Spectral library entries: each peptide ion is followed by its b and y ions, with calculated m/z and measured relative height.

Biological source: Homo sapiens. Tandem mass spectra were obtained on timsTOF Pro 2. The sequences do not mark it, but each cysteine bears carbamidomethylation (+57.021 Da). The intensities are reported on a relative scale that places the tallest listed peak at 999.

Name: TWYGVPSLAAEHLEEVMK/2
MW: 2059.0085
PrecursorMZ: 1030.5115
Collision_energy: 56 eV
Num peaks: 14
288.13 468 b2+
451.20 774 b3+
508.22 999 b4+
607.29 418 b5+
635.31 531 y5+
748.39 500 y6+
791.37 456 b7+
885.45 618 y7+
904.46 475 b8+
1085.53 500 y9+
1156.57 580 y10+
1453.74 780 y13+
1552.80 356 y14+
1554.76 312 b14+

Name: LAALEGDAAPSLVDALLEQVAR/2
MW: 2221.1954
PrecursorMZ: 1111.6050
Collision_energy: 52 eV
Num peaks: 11
256.17 966 b3+
345.22 758 y3+
498.29 999 b5+
670.34 849 b7+
715.41 516 y6+
741.38 313 b8+
812.41 751 b9+
828.49 581 y7+
899.53 281 y8+
1208.65 692 b13+
1410.80 320 y13+

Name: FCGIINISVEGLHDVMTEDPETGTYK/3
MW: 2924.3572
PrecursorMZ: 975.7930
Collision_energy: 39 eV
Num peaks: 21
308.11 624 b2+
365.13 852 b3+
411.22 602 y3+
468.25 543 y4+
478.21 777 b4+
591.30 999 b5+
698.34 445 y6+
705.34 472 b6+
720.87 538 b13++
795.39 445 y7+
818.42 326 b7+
910.42 733 y8+
961.43 532 y17++
1054.48 652 y19++
1066.00 559 b19++
1111.02 679 y20++
1133.57 521 b10+
1140.51 375 y10+
1168.04 559 y21++
1224.58 396 y22++
1309.64 657 y24++

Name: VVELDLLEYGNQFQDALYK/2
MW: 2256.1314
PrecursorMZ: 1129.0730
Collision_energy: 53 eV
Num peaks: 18
310.18 461 y2+
328.19 517 b3+
441.27 421 b4+
494.30 472 y4+
556.30 375 b5+
609.32 487 y5+
669.38 999 b6+
737.38 619 y6+
782.47 786 b7+
884.45 46 y7+
911.51 679 b8+
1012.51 61 y8+
1074.57 188 b9+
1126.55 771 y9+
1183.57 614 y10+
1346.64 512 y11+
1475.68 451 y12+
1588.76 375 y13+

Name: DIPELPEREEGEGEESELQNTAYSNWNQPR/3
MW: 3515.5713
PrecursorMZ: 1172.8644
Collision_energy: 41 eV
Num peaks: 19
272.17 980 y2+
455.21 679 b4+
514.27 999 y4+
568.30 403 b5+
675.81 871 y11++
700.35 563 y5+
739.84 659 y12++
814.40 525 y6+
901.43 557 y7+
968.94 359 y16++
1061.97 826 y18++
1064.49 384 y8+
1083.99 864 b19++
1191.53 596 b21++
1219.53 468 y21++
1227.05 973 b22++
1308.58 58 b23++
1475.15 922 y25++
1478.68 205 y12+

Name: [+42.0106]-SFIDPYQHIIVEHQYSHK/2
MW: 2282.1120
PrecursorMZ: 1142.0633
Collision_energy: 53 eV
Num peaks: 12
390.20 482 b3+
534.27 758 y4+
602.28 494 b5+
662.33 528 y5+
799.38 241 y6+
928.43 115 y7+
1027.50 459 y8+
1030.46 505 b8+
1143.55 999 b9+
1253.66 494 y10+
1390.72 207 y11+
1484.74 678 b12+

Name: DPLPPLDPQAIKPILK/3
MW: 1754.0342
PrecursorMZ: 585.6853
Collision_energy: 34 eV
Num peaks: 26
213.09 203 b2+
260.20 175 y2+
299.72 233 y5++
326.17 742 b3+
391.78 166 y7++
423.22 999 b4+
455.81 199 y8++
470.33 633 y4+
504.33 239 y9++
561.85 137 y10++
598.43 621 y5+
618.39 357 y11++
633.36 112 b6+
643.36 162 b12++
666.92 224 y12++
711.51 301 y6+
715.44 733 y13++
748.39 137 b7+
782.55 293 y7+
845.44 60 b8+
910.61 233 y8+
1007.66 368 y9+
1044.54 152 b10+
1122.69 249 y10+
1235.77 125 y11+
1332.82 123 y12+